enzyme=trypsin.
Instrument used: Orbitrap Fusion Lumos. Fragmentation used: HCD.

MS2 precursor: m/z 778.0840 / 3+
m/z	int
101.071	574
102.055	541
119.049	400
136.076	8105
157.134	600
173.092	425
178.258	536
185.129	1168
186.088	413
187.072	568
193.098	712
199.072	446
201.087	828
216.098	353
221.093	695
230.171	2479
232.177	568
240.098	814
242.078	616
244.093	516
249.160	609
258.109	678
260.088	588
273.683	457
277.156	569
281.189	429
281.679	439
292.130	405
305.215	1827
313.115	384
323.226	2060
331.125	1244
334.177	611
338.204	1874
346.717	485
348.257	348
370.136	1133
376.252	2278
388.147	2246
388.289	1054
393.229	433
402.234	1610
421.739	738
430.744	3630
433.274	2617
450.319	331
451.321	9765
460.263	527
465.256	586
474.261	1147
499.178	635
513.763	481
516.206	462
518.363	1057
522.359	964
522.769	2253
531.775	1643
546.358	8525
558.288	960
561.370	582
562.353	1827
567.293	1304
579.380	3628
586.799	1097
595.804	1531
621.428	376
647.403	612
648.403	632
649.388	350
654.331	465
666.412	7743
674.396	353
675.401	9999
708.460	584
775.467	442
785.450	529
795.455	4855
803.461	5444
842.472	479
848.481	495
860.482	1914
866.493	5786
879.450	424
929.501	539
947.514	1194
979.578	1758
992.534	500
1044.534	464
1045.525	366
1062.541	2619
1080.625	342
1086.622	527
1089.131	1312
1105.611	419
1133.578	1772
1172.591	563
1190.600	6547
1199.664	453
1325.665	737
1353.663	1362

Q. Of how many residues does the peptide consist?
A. The peptide is 17 residues long.

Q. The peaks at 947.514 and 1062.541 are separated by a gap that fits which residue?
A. Spacing 115.027 -> aspartate (D), residue mass 115.027.

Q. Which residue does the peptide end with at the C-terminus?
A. Lysine, symbol K.

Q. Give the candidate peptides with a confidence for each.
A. (tmtpro)-AGLEQGSDAGYLAESQK(tmtpro), almost certain, 99%

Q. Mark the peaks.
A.
imm Q: 101.071
imm E: 102.055
imm Y: 136.076
internal-LA-CO: 157.134
internal-AE-CO: 173.092
internal-LA: 185.129
internal-QG: 186.088
internal-DA: 187.072
internal-GY-CO: 193.098
internal-AE: 201.087
internal-SQ: 216.098
internal-GY: 221.093
internal-EQ-H2O: 240.098
internal-GSD-H2O: 242.078
internal-DAG: 244.093
internal-YL-CO: 249.160
internal-EQ: 258.109
internal-GSD: 260.088
internal-YL: 277.156
y2-NH3++: 281.679
internal-AGY: 292.130
tag ion: 305.215
internal-GSDA: 331.125
internal-GYL: 334.177
a1: 348.257
b1: 376.252
internal-QGSD: 388.147
b2: 433.274
y1: 451.321
a3: 518.363
b3: 546.358
y2-H2O: 561.370
y2-NH3: 562.353
y2: 579.380
a4: 647.403
y3-H2O: 648.403
y3-NH3: 649.388
y3: 666.412
b4: 675.401
a5: 775.467
b5-H2O: 785.450
y4: 795.455
b5: 803.461
b6-H2O: 842.472
y5-H2O: 848.481
b6: 860.482
y5: 866.493
b7-H2O: 929.501
b7: 947.514
y6: 979.578
b8-H2O: 1044.534
b8-NH3: 1045.525
b8: 1062.541
b9: 1133.578
b10-H2O: 1172.591
b10: 1190.600
y8: 1199.664
a11: 1325.665
b11: 1353.663

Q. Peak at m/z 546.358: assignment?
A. The ion at m/z 546.358 is b3, corresponding to the first 3 residues (AGL), charge 1+.